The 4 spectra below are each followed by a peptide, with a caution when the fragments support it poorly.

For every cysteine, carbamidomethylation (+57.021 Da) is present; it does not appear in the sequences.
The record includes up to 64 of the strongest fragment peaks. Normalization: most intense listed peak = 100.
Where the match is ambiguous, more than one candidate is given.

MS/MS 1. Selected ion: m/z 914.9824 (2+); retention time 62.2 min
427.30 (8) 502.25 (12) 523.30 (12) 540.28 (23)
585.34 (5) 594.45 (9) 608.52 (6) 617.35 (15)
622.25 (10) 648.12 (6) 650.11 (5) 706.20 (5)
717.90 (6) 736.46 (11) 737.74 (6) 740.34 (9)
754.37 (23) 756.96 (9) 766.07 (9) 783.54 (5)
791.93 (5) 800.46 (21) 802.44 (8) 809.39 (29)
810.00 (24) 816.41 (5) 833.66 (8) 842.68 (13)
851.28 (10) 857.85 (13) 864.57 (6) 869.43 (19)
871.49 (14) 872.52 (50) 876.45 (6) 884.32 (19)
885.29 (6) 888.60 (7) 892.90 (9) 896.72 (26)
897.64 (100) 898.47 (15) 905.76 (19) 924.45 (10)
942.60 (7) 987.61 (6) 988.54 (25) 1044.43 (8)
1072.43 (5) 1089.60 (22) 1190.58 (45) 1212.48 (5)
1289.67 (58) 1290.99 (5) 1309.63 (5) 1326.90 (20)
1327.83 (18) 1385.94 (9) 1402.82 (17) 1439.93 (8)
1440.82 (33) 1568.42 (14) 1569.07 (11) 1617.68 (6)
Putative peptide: NPSQIVTTLDHDIQNK[Label:13C(6)] (99%)
Precursor error: +4.4 ppm
Protein: Homoaconitase, mitochondrial (LYS4, P49367)
Residues the ladder does not order: N1-P2, L9-I13, Q14-K16
Explained peaks:
- 427.30: b4
- 523.30: b5-NH3
- 540.28: b5
- 622.25: b6-NH3
- 717.90: b13 2+
- 740.34: b7
- 756.96: y13-H2O 2+
- 766.07: y13 2+
- 800.46: y14-H2O 2+
- 809.39: y14 2+
- 988.54: y8
- 1089.60: y9
- 1190.58: y10
- 1289.67: y11
- 1402.82: y12

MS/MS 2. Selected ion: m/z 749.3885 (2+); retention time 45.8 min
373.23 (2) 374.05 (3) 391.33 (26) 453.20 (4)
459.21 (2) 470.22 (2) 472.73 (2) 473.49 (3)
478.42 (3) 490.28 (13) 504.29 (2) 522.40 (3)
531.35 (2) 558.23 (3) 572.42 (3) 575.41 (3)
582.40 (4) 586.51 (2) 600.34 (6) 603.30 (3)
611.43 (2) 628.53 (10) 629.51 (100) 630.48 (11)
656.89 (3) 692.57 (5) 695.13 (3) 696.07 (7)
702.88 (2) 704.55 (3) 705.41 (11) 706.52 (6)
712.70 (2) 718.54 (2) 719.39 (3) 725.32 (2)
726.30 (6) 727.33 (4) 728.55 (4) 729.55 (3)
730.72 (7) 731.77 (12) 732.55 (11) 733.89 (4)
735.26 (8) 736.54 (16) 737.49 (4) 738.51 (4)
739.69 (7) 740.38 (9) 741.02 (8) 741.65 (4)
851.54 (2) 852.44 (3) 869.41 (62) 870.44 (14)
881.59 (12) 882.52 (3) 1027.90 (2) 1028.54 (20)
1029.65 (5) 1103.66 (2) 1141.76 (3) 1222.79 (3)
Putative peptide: GGAGNIFHDPHLTR[Label:13C(6)] (99%)
Precursor error: +3.0 ppm
Protein: Protein PAR32 (PAR32, Q12515)
Residues the ladder does not order: G1-G4, H8-D9, P10-H11, L12-R14
Explained peaks:
- 453.20: b6-NH3
- 470.22: b6
- 600.34: b7-NH3
- 611.43: y5-H2O
- 628.53: y10 2+
- 629.51: y5
- 630.48: y5 13C
- 736.54: b8-H2O
- 740.38: p-H2O 2+
- 851.54: b9-H2O
- 852.44: b9-NH3
- 869.41: b9
- 870.44: b9 13C
- 881.59: y7
- 882.52: y7 13C
- 1028.54: y8
- 1029.65: y8 13C
- 1103.66: b11
- 1141.76: y9

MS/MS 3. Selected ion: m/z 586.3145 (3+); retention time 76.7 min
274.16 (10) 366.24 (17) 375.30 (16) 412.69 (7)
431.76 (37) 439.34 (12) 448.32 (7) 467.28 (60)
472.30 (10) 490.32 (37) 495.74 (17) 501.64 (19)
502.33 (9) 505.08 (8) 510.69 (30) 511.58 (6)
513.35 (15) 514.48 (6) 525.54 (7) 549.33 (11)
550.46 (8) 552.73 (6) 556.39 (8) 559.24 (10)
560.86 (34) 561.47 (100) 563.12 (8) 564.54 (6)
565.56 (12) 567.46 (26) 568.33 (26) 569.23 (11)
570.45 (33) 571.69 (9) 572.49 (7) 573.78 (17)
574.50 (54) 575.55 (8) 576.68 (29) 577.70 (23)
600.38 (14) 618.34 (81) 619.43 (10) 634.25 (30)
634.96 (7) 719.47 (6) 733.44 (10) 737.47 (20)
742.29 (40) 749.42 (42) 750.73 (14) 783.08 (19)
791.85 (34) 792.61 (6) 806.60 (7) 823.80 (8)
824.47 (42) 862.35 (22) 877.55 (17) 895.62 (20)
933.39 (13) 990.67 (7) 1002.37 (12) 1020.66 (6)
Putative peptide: HVNEPTAIASLQDTVR[Label:13C(6)] (80%)
Explained peaks:
- 375.30: b7 2+
- 412.69: y7 2+
- 431.76: b8 2+
- 448.32: y8 2+
- 467.28: b9 2+
- 505.08: y9 2+
- 510.69: b10 2+
- 549.33: a5
- 567.46: b11 2+
- 719.47: y6-H2O
- 737.47: y6
- 749.42: b7
- 806.60: y7-H2O
- 824.47: y7
- 862.35: b8
- 895.62: y8
- 933.39: b9
- 990.67: y9-H2O
- 1020.66: b10

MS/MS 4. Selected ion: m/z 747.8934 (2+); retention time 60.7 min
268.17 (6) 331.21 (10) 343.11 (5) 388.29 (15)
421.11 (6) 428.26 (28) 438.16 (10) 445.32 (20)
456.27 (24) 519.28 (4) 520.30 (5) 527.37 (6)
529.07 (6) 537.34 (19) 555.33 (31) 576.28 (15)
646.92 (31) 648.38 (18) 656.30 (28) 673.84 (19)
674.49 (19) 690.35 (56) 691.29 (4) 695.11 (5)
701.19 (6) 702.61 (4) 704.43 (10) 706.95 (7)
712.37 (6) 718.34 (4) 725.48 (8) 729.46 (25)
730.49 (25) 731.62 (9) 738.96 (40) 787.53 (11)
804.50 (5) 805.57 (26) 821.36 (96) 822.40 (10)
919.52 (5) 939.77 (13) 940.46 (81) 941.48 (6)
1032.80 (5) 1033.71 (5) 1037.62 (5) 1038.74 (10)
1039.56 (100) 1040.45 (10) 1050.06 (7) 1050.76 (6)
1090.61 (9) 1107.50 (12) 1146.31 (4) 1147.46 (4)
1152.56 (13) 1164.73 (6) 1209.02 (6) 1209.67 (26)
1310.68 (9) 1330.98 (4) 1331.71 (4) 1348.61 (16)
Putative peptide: SPTGIVLMNMGGPSK[Label:13C(6)] (85%)
Precursor error: +3.0 ppm
Protein: Ferrochelatase, mitochondrial (HEM15, P16622)
Residues the ladder does not order: L7-K15
Explained peaks:
- 268.17: b3-H2O
- 343.11: b4
- 428.26: a5
- 438.16: b5-H2O
- 456.27: b5
- 520.30: y10 2+
- 527.37: a6
- 537.34: b6-H2O
- 555.33: b6
- 646.92: y13-H2O 2+
- 704.43: y14 2+
- 738.96: p-H2O 2+
- 940.46: y9
- 941.48: y9 13C
- 1039.56: y10
- 1040.45: y10 13C
- 1152.56: y11
- 1209.67: y12
- 1310.68: y13

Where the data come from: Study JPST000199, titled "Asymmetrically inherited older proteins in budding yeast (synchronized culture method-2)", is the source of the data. Taxonomy: Saccharomyces cerevisiae. Proteolytic enzyme: trypsin. What were the spectra measured on? LTQ Orbitrap. Fragment m/z values are accurate only to about 0.5.